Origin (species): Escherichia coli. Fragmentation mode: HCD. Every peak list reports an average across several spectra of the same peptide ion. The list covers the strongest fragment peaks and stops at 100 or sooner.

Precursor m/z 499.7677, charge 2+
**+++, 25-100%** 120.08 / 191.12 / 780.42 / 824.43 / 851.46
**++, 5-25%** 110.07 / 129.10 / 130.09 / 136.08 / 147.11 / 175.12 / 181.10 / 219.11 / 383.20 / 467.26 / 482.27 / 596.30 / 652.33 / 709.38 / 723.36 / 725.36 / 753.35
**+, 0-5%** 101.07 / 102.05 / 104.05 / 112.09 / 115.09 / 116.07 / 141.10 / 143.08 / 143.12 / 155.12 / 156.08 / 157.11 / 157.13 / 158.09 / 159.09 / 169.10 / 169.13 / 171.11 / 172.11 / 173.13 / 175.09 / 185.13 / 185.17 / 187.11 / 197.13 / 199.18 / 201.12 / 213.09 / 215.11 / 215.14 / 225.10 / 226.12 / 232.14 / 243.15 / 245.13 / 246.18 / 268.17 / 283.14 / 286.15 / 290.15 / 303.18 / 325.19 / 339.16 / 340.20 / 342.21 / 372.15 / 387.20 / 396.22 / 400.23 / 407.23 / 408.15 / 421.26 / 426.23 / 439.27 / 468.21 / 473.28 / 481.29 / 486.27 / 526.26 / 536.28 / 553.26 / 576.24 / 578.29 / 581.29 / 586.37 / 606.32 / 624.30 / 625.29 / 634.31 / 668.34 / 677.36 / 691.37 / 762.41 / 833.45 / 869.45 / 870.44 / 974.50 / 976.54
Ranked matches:
- FAALEAAGVK + a sodium ion in place of a proton (+21.982 Da) (site open) | 99%
Taxon: Escherichia coli
Fragment assignments: 120.08 (immonium F), 780.42 (y8), 851.46 (y9), 191.12 (a2), 219.11 (b2), 709.38 (y7), 467.26 (y5), 596.30 (y6), 290.15 (b3), 833.45 (y9-H2O), 762.41 (y8-H2O), 169.10 (y1), 268.17 (y2), 157.13 (internal AL-CO), 578.29 (y6-H2O), 115.09 (internal AA-CO), 426.23 (y9(2+)), 102.05 (immonium E), 325.19 (y3), 691.37 (y7-H2O), 185.13 (internal AL), 396.22 (y4), 143.08 (internal AA)